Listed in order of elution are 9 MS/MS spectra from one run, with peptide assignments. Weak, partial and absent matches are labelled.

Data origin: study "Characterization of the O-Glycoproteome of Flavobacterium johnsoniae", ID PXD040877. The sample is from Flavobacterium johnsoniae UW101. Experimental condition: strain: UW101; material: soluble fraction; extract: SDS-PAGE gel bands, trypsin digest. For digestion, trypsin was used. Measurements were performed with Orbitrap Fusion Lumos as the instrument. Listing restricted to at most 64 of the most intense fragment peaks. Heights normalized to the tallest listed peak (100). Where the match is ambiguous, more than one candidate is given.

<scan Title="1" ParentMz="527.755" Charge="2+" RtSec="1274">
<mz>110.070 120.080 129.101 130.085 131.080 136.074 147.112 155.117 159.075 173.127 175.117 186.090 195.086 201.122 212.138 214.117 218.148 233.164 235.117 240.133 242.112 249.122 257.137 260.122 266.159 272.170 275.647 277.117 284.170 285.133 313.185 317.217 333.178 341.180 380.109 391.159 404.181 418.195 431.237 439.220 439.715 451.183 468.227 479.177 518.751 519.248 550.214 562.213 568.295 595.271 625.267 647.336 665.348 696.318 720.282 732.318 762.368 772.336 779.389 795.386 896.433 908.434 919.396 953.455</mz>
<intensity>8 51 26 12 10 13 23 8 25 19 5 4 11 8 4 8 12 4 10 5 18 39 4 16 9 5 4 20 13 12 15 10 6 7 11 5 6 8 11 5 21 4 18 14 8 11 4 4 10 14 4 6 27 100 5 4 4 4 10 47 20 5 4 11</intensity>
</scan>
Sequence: TGTVTM(+31.99)DVAK
Confidence: 0.85
Competing matches: anything else (prob. 0.15)
Protein's organism: Flavobacterium johnsoniae
Peak labels:
y_6+: 696.318
y_7+: 795.386
y_1-H2O+: 129.101
b_2+: 159.075
y_1+: 147.112
y_8-H2O++: 439.715
y_8+: 896.433
y_9-H2O++: 468.227
b_3-H2O+: 242.112
b_3+: 260.122
VTM(+31.99)D internal: 479.177
y_5+: 595.271
y_1-NH3+: 130.085
y_2+: 218.148
y_9+: 953.455
TM(+31.99)D internal: 380.109
p-H2O++ M+1: 519.248
y_3+: 317.217
a_2+: 131.080
p-H2O++: 518.751
y_2-NH3+: 201.122
b_4-H2O+: 341.180
b_7-H2O+: 720.282

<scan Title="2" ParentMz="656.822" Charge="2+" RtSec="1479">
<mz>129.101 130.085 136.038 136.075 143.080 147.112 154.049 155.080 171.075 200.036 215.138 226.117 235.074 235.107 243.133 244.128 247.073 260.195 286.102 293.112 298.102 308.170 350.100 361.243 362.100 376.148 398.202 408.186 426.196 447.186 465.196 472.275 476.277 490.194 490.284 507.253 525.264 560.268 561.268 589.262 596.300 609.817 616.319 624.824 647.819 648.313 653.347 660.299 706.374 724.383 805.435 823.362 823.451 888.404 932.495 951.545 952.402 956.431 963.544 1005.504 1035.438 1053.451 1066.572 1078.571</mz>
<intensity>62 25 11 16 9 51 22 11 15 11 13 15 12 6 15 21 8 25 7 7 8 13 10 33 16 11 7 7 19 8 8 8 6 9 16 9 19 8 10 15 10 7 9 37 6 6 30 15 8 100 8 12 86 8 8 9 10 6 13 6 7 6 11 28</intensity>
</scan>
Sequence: (+27.99)-SMDKVAYETLK
Confidence: 0.85
Competing matches: anything else (prob. 0.15)
Protein's organism: Flavobacterium johnsoniae
Peak labels:
y_6+: 724.383
y_7+: 823.451
y_1-H2O+: 129.101
y_1+: 147.112
y_3+: 361.243
y_5+: 653.347
y_1-NH3+: 130.085
y_2+: 260.195
DK internal: 244.128
y_4+: 490.284
b_3+: 362.100
imm Y: 136.075
b_6+: 660.299
b_5+: 589.262
TL internal: 215.138
b_7+: 823.362
y_9+: 1066.572
b_8+: 952.402
a_5+: 561.268
b_4+: 490.194
y_8+: 951.545
y_4-H2O+: 472.275
b_2+: 247.073
y_6-H2O+: 706.374
y_7-H2O+: 805.435
AYET internal: 465.196
b_9-H2O+: 1035.438
YE internal: 293.112
y_8++: 476.277
b_9+: 1053.451
p-NH3++: 648.313
AY internal: 235.107
p-H2O++: 647.819

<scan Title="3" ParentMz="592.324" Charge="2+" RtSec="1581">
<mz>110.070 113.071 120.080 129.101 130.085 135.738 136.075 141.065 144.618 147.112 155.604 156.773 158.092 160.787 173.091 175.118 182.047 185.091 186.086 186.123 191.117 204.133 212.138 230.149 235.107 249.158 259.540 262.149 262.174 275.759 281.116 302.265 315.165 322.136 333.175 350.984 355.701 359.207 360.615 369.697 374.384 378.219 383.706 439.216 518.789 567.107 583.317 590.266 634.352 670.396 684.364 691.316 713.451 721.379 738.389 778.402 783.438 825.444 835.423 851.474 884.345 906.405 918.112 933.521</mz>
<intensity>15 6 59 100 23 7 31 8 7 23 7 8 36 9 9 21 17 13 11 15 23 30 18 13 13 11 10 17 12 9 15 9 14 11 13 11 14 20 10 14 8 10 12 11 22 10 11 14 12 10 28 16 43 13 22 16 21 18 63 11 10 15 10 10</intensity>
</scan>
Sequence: (+26.02)-FGKLEHIEGK
Confidence: 0.60
Competing matches: anything else (prob. 0.40)
Peak labels:
y_1-H2O+: 129.101
imm F: 120.080
y_2+: 204.133
y_1-NH3+: 130.085
y_1+: 147.112
b_6+: 738.389
b_3+: 359.207
y_7+: 825.444
y_2-H2O+: 186.123
imm H: 110.070
b_6++: 369.697
y_3-H2O+: 315.165
y_3+: 333.175
b_7+: 851.474
y_5+: 583.317

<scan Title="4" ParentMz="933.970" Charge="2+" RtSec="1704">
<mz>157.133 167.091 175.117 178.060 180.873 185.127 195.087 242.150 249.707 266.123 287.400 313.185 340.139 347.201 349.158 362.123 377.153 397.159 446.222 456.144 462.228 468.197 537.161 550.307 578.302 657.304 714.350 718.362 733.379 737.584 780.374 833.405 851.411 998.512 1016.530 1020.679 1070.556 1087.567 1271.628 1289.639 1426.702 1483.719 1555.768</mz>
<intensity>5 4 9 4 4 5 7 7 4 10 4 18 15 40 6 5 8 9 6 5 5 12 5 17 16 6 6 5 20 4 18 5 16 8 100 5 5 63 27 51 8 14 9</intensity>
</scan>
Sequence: ALQAGHW(+15.99)APSVGLTDATR
Confidence: 0.90
Protein's organism: Flavobacterium johnsoniae
Peak labels:
y_10+: 1016.530
y_11+: 1087.567
y_12+: 1289.639
y_3+: 347.201
y_12-H2O+: 1271.628
y_7+: 733.379
b_3+: 313.185
b_7+: 780.374
a_6+: 550.307
b_8+: 851.411
b_6+: 578.302
HW(+15.99) internal: 340.139
y_14+: 1483.719
AGHW(+15.99) internal: 468.197
AGH internal: 266.123
y_1+: 175.117
GHW(+15.99) internal: 397.159
y_13+: 1426.702
y_10-H2O+: 998.512
GH internal: 195.087
LQ internal: 242.150
a_2+: 157.133
y_4+: 462.228
b_8-H2O+: 833.405
b_2+: 185.127
GH-CO internal: 167.091

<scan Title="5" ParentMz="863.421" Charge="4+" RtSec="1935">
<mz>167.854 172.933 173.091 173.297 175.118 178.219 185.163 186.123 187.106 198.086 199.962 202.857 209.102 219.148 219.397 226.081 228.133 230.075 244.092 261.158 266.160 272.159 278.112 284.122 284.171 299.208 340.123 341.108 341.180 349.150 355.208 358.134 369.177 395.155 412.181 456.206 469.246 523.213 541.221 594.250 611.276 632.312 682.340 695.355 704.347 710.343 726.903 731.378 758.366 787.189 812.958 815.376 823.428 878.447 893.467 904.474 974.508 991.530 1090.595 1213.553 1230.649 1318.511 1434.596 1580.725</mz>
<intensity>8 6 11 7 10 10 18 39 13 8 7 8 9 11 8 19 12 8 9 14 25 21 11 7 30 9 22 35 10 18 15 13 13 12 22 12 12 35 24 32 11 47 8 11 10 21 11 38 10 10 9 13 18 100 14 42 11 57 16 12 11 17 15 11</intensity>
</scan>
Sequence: QNDVTAVLGKPDKN(+0.98)YKDEDDNVIFVYNAHK
Confidence: 0.50
Competing matches: QNDVTAVLGKPDKNYKDEDDN(+0.98)VIFVYNAHK (prob. 0.35); anything else (prob. 0.15)
Protein's organism: Flavobacterium johnsoniae
Peak labels (best match):
y_7+: 878.447
y_8+: 991.530
y_5+: 632.312
GK internal: 186.123
y_6+: 731.378
b_3-NH3+: 341.108
y_2+: 284.171
y_2-H2O+: 266.160
b_5-NH3+: 541.221
b_3-H2O+: 340.123
b_7-H2O+: 710.343
VTA internal: 272.159
b_2-NH3+: 226.081
b_8-H2O+: 823.428
YNA internal: 349.150
y_9+: 1090.595
y_3+: 355.208
IF internal: 261.158
b_3+: 358.134
PDKN(+0.98) internal: 456.206
y_4+: 469.246
b_6-H2O+: 611.276
TA internal: 173.091
YN internal: 278.112
y_8-NH3+: 974.508
KPD internal: 341.180
LGK internal: 299.208
AH internal: 209.102
ND internal: 230.075

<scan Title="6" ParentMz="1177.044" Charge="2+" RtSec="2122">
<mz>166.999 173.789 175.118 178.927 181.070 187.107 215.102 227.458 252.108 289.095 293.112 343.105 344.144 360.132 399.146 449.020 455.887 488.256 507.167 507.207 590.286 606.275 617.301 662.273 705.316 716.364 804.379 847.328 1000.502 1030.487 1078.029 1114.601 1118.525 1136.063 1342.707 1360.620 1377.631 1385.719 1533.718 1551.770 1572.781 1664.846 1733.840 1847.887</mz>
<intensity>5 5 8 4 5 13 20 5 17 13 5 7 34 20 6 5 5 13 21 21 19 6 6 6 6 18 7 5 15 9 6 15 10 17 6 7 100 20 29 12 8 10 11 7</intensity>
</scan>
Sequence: (+43.01)-MNAM(+15.99)ISLGVPYSAQDVENAQR
Confidence: 0.85
Competing matches: anything else (prob. 0.15)
Protein's organism: Flavobacterium johnsoniae
Peak labels:
y_12+: 1377.631
DVE internal: 344.144
y_14+: 1533.718
b_4+: 507.167
b_3+: 360.132
DV internal: 215.102
y_6+: 716.364
DV-CO internal: 187.107
b_2+: 289.095
y_4+: 488.256
y_16+: 1733.840
y_9+: 1030.487
y_1+: 175.118
y_12-NH3+: 1360.620
b_3-NH3+: 343.105
y_5+: 617.301
PYSAQD internal: 662.273

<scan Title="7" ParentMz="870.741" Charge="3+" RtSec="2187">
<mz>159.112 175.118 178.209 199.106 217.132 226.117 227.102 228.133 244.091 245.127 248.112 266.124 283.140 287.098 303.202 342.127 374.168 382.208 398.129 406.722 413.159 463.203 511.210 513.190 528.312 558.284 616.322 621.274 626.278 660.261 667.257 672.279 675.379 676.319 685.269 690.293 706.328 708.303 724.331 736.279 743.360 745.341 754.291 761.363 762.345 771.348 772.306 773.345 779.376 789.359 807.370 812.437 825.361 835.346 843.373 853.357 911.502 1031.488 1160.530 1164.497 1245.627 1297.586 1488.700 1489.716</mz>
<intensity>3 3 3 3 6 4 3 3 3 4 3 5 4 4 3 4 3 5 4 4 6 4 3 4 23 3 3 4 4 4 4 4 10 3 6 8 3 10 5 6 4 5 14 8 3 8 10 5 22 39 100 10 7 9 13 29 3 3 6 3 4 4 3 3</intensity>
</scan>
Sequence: FPEN(+0.98)GNIYSVNEGNYVHFPQGVK
Confidence: 0.75
Competing matches: FPENGN(+0.98)IYSVNEGNYVHFPQGVK (prob. 0.20)
Protein's organism: Flavobacterium johnsoniae
Peak labels (best match):
y_5+: 528.312
y_6+: 675.379
y_7+: 812.437
a_2+: 217.132
b_7+: 773.345
y_7++: 406.722
b_6+: 660.261
y_11+: 1245.627
b_2+: 245.127
y_3+: 303.202
y_13+: 1488.700
b_3+: 374.168
y_8+: 911.502

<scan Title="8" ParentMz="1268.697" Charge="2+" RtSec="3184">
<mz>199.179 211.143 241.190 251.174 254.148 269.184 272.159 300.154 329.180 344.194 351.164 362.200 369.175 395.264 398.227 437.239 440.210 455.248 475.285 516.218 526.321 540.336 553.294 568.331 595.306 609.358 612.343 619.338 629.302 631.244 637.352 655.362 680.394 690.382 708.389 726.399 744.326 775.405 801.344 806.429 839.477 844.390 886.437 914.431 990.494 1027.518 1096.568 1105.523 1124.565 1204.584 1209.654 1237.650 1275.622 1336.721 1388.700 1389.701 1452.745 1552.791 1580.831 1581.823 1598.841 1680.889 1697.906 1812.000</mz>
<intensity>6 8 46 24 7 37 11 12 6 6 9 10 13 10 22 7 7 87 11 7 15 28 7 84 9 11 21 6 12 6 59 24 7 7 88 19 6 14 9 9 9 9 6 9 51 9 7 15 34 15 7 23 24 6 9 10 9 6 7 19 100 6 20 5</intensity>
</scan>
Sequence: (+42.01)-LIEGLSAIVPIIAVDGGTYHITNK
Confidence: 0.90
Protein's organism: Flavobacterium johnsoniae
Peak labels:
y_15+: 1598.841
b_7-H2O+: 708.389
b_4+: 455.248
b_5+: 568.331
b_6-H2O+: 637.352
y_9+: 990.494
a_2+: 241.190
b_2+: 269.184
a_5+: 540.336
y_12+: 1275.622
b_2-H2O+: 251.174
b_6+: 655.362
b_3+: 398.227
y_5+: 612.343
y_16+: 1697.906
b_7+: 726.399
y_15-NH3+: 1581.823
y_11+: 1204.584
y_10+: 1105.523
y_6+: 775.405
IEG internal: 300.154
PIIAVD internal: 609.358
LSA internal: 272.159
y_4+: 475.285
PIIA internal: 395.264
y_3+: 362.200
y_13+ M+1: 1389.701
y_13+: 1388.700
b_8+: 839.477
PI internal: 211.143
y_15-H2O+: 1580.831
b_4-H2O+: 437.239
LSA-H2O internal: 254.148
y_3-H2O+: 344.194
y_16-NH3+: 1680.889
ITN internal: 329.180

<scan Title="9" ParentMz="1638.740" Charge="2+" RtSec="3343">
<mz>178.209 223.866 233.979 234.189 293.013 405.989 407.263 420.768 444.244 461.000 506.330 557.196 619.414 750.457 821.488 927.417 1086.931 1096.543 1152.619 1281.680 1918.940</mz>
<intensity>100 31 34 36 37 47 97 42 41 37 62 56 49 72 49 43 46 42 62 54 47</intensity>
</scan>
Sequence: GDYQN(+0.98)GWDTDQFPNNIQETTEAMLVFLK as its M+1 isotope
Confidence: 0.50
Competing matches: GDYQNGWDTDQFPNN(+0.98)IQETTEAMLVFLK as its M+1 isotope (prob. 0.15); GDYQNGWDTDQFPN(+0.98)NIQETTEAMLVFLK as its M+1 isotope (prob. 0.10); GDYQNGWDTDQFPNNIQETTEAMLVFLK as its M+2 isotope (prob. 0.05); anything else (prob. 0.20)
Peak labels (best match):
y_3+: 407.263
y_6+: 750.457
y_10+: 1152.619
y_4+: 506.330
y_11+: 1281.680
y_7+: 821.488
y_5+: 619.414